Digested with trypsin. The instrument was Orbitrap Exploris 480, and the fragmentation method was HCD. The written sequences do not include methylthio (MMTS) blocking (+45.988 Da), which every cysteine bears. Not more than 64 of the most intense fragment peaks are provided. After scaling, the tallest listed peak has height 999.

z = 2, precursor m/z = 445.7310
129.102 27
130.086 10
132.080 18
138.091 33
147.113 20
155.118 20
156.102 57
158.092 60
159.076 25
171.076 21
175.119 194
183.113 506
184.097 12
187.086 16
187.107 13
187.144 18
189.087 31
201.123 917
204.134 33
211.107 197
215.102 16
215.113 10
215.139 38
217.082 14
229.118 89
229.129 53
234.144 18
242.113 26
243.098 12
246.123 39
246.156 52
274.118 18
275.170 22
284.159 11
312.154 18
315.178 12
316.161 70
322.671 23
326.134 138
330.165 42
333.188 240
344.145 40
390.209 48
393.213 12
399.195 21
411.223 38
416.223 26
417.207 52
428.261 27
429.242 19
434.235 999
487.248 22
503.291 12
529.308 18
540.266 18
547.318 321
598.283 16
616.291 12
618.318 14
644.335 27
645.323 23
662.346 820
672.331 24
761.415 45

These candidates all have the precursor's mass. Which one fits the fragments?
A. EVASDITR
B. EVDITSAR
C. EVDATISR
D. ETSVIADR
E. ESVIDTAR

B, peptide EVDITSAR. Match counts for b and y ions: 4 for A, 9 for B, 6 for C, 2 for D and 5 for E.

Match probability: 99%
Peak annotations: 175.119 -> y1; 246.156 -> y2; 333.188 -> y3; 434.235 -> y4; 547.318 -> y5; 662.346 -> y6; 761.415 -> y7; 229.118 -> b2; 344.145 -> b3; 158.092 -> y1-NH3; 229.129 -> y2-NH3; 315.178 -> y3-H2O; 316.161 -> y3-NH3; 416.223 -> y4-H2O; 417.207 -> y4-NH3; 529.308 -> y5-H2O; 644.335 -> y6-H2O; 645.323 -> y6-NH3; 322.671 -> y6-H2O^2+; 211.107 -> b2-H2O; 326.134 -> b3-H2O; 540.266 -> b5-H2O; 201.123 -> a2; 159.076 -> int SA; 171.076 -> int TS-H2O; 187.107 -> int VD-CO; 187.144 -> int IT-CO; 189.087 -> int TS; 215.102 -> int VD; 215.139 -> int IT; 312.154 -> int DIT-H2O; 330.165 -> int DIT